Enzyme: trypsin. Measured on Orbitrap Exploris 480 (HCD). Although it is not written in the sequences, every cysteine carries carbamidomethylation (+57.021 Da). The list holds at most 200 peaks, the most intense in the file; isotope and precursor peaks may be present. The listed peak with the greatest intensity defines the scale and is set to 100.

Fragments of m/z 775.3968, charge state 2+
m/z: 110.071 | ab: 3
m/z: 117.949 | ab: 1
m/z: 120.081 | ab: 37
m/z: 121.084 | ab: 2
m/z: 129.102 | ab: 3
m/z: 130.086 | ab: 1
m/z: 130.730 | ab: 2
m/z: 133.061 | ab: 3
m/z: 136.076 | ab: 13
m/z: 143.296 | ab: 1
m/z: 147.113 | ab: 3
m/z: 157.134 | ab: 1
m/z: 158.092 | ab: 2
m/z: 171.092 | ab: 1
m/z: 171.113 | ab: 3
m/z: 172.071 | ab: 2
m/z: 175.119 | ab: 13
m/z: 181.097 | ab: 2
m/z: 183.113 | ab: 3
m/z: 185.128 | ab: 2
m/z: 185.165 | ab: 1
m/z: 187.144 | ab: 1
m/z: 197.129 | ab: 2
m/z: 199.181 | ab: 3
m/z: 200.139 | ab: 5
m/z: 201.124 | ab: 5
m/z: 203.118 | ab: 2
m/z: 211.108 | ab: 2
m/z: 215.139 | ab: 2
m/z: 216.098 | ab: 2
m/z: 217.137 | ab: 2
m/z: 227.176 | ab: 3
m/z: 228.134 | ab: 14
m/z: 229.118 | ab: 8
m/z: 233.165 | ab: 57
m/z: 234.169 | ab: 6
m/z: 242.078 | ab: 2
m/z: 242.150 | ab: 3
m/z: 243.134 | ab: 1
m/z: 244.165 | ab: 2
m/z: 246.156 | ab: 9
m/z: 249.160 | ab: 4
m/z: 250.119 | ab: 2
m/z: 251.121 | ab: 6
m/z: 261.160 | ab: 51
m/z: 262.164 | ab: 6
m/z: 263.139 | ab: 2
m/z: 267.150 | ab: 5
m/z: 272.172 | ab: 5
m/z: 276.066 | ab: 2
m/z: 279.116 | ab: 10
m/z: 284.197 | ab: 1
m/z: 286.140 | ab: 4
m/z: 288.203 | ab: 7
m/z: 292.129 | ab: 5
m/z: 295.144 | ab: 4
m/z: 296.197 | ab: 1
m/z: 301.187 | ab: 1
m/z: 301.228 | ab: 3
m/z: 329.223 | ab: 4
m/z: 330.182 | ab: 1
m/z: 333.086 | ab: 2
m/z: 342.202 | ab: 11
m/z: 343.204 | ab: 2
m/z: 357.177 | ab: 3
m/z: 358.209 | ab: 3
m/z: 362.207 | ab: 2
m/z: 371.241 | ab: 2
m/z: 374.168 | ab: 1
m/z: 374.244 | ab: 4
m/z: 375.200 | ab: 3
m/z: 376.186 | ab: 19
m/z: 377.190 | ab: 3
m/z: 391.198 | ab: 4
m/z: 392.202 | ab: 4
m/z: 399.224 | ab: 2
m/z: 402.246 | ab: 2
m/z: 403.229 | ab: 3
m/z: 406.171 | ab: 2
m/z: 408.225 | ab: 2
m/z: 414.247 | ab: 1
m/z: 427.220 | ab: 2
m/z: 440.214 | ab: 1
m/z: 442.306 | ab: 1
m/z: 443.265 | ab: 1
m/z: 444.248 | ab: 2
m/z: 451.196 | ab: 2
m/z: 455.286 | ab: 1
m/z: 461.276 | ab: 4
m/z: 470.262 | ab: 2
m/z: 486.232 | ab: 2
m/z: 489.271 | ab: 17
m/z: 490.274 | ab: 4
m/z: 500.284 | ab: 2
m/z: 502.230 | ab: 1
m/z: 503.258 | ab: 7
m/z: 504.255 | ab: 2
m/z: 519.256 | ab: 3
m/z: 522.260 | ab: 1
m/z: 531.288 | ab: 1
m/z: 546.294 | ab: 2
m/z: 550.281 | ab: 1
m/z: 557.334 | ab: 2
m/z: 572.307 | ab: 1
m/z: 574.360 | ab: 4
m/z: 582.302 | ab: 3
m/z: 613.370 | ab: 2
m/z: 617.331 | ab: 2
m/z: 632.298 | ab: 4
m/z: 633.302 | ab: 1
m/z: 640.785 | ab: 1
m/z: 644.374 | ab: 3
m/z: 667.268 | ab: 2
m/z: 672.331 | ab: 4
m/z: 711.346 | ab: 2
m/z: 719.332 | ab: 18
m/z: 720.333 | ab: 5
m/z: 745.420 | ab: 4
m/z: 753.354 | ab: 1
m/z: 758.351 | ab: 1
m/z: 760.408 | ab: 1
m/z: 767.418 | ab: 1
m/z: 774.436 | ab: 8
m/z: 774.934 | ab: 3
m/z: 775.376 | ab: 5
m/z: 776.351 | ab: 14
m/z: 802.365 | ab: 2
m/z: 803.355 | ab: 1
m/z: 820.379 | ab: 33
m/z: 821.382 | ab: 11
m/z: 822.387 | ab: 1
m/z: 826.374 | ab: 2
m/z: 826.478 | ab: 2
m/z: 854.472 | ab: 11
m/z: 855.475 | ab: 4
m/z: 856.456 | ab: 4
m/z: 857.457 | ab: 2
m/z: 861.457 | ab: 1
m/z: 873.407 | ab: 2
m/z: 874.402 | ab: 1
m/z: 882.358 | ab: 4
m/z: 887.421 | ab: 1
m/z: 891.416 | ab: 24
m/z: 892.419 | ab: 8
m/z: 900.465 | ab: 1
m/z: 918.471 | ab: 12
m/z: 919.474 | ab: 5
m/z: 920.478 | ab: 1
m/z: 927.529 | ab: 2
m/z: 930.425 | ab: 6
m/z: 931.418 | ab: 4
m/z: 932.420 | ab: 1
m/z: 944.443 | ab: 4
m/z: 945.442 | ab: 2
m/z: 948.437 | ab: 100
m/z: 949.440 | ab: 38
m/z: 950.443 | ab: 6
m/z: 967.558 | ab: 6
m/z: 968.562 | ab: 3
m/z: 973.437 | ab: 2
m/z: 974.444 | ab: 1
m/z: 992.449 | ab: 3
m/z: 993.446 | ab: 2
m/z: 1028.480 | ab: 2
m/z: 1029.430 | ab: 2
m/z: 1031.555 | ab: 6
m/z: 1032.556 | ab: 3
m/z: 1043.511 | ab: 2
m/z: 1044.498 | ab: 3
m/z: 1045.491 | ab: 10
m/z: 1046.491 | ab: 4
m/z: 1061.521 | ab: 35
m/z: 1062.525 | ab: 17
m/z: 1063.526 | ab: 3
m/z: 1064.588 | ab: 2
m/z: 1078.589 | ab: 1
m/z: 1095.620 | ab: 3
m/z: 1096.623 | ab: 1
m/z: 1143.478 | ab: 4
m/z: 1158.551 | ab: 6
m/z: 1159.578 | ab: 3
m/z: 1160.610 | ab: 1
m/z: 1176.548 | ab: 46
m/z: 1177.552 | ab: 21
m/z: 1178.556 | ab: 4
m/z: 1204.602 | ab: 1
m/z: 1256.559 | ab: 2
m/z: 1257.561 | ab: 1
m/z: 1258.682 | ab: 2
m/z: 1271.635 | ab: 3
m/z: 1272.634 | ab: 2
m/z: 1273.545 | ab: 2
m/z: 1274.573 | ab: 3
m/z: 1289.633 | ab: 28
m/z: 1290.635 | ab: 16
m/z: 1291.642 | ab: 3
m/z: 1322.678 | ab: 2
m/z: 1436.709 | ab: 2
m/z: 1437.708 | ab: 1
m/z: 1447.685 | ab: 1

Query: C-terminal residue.
R (arginine).

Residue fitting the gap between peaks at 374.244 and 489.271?
The residue mass of aspartate (D) is 115.027, which matches the gap of 115.027.

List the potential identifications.
LFLDLGATSEQEAR
Confidence in the match: high, 99%
Lower-ranked matches: none close

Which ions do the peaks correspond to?
Imm-F = 120.081, Imm-F iso1 = 121.084, y1-NH3 = 158.092, internal LG = 171.113, y1 = 175.119, internal LD-CO = 201.124, internal LD = 229.118, a2 = 233.165, a2 iso1 = 234.169, internal LGA = 242.150, y2 = 246.156, b2 = 261.160, b2 iso1 = 262.164, internal DLG = 286.140, internal LDL = 342.202, internal LDL iso1 = 343.204, internal DLGA = 357.177, b3 = 374.244, y3 = 375.200, internal FLD = 376.186, internal FLD iso1 = 377.190, internal LDLG = 399.224, a4 = 461.276, y4-NH3 = 486.232, b4 = 489.271, b4 iso1 = 490.274, y4 = 503.258, y10-H2O^2 = 522.260, y5 = 632.298, y5 iso1 = 633.302, y6 = 719.332, y6 iso1 = 720.333, y7-H2O = 802.365, y7-NH3 = 803.355, y7 = 820.379, y7 iso1 = 821.382, y7 iso2 = 822.387, y8-H2O = 873.407, y8-H2O iso1 = 874.402, y8 = 891.416, y8 iso1 = 892.419, y9-H2O = 930.425, y9 = 948.437, y9 iso1 = 949.440, y9 iso2 = 950.443, y10-H2O = 1043.511, y10-NH3 = 1044.498, y10 = 1061.521, y10 iso1 = 1062.525, y10 iso2 = 1063.526, y11 = 1176.548, y11 iso1 = 1177.552, y11 iso2 = 1178.556, y12 = 1289.633, y12 iso1 = 1290.635, y12 iso2 = 1291.642, y13 = 1436.709, y13 iso1 = 1437.708

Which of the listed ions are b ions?
b2, b3 and b4.

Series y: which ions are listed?
y1, y2, y3, y4, y5, y6, y7, y8, y9, y10, y11, y12 and y13.

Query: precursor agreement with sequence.
That is an error of +0.4 ppm, since the calculated m/z is 775.3965.